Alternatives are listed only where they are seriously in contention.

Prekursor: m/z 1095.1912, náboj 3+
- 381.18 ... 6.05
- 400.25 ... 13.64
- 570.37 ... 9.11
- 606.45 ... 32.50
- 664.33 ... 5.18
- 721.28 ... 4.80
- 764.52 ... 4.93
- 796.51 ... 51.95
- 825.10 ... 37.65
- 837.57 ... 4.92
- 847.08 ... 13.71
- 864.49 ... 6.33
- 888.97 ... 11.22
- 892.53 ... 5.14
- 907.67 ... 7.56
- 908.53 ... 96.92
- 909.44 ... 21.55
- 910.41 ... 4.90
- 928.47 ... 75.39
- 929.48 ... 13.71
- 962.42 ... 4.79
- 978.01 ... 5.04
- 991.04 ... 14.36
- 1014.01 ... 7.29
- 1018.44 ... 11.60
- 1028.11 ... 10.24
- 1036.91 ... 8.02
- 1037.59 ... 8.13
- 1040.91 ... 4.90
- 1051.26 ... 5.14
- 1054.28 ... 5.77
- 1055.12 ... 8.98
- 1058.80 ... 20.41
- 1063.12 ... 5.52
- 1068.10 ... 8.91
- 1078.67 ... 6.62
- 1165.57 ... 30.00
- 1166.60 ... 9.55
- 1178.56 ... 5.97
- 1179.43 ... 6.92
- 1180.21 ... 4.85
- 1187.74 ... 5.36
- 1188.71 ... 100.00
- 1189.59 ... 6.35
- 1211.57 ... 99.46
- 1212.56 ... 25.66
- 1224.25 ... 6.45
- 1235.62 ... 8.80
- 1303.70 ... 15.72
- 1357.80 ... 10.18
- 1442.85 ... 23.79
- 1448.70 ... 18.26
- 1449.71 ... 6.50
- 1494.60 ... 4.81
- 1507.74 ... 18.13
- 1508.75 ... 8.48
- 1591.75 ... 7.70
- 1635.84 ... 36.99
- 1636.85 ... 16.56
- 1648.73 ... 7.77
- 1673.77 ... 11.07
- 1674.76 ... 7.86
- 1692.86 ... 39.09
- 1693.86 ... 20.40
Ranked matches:
1) [TMT6plex]-GLP[Oxidation]GPP[Oxidation]GAP[Oxidation]GPQGFQGPPGEPGEP[Oxidation]GGSGPMGPR (prob. 0.30)
Observed mass: 3282.552 Da
Identified fragments:
- 381.18 ... 6.05 <?>
- 400.25 ... 13.64 <b2>
- 570.37 ... 9.11 <b4>
- 606.45 ... 32.50 <y13^2>
- 664.33 ... 5.18 <?>
- 721.28 ... 4.80 <?>
- 764.52 ... 4.93 <?>
- 796.51 ... 51.95 <y17^2>
- 825.10 ... 37.65 <y18^2>
- 837.57 ... 4.92 <b7>
- 847.08 ... 13.71 <b16^2>
- 864.49 ... 6.33 <?>
- 888.97 ... 11.22 <y19^2>
- 892.53 ... 5.14 <?>
- 907.67 ... 7.56 <?>
- 908.53 ... 96.92 <b8>
- 909.44 ... 21.55 <b8+i>
- 910.41 ... 4.90 <?>
- 928.47 ... 75.39 <y10>
- 929.48 ... 13.71 <y10+i>
- 962.42 ... 4.79 <y20^2>
- 978.01 ... 5.04 <?>
- 991.04 ... 14.36 <y21^2>
- 1014.01 ... 7.29 <?>
- 1018.44 ... 11.60 <?>
- 1028.11 ... 10.24 <b20-H2O^2>
- 1036.91 ... 8.02 <b20^2>
- 1037.59 ... 8.13 <?>
- 1040.91 ... 4.90 <?>
- 1051.26 ... 5.14 <?>
- 1054.28 ... 5.77 <?>
- 1055.12 ... 8.98 <y22^2>
- 1058.80 ... 20.41 <?>
- 1063.12 ... 5.52 <?>
- 1068.10 ... 8.91 <?>
- 1078.67 ... 6.62 <b10>
- 1165.57 ... 30.00 <?>
- 1166.60 ... 9.55 <?>
- 1178.56 ... 5.97 <b23^2>
- 1179.43 ... 6.92 <?>
- 1180.21 ... 4.85 <?>
- 1187.74 ... 5.36 <?>
- 1188.71 ... 100.00 <y25^2>
- 1189.59 ... 6.35 <?>
- 1211.57 ... 99.46 <y13>
- 1212.56 ... 25.66 <y13+i>
- 1224.25 ... 6.45 <y26^2>
- 1235.62 ... 8.80 <?>
- 1303.70 ... 15.72 <b12>
- 1357.80 ... 10.18 <y29^2>
- 1442.85 ... 23.79 <y31^2>
- 1448.70 ... 18.26 <?>
- 1449.71 ... 6.50 <?>
- 1494.60 ... 4.81 <y16>
- 1507.74 ... 18.13 <b14>
- 1508.75 ... 8.48 <b14+i>
- 1591.75 ... 7.70 <y17>
- 1635.84 ... 36.99 <b15>
- 1636.85 ... 16.56 <b15+i>
- 1648.73 ... 7.77 <y18>
- 1673.77 ... 11.07 <?>
- 1674.76 ... 7.86 <?>
- 1692.86 ... 39.09 <b16>
- 1693.86 ... 20.40 <b16+i>

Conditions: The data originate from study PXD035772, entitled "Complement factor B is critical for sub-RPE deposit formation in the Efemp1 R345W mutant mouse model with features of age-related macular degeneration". Origin (species): Mus musculus. The digesting enzyme was trypsin. Acquisition: CID on Orbitrap Fusion Lumos. The fragment scans are low resolution (about ±0.5 m/z).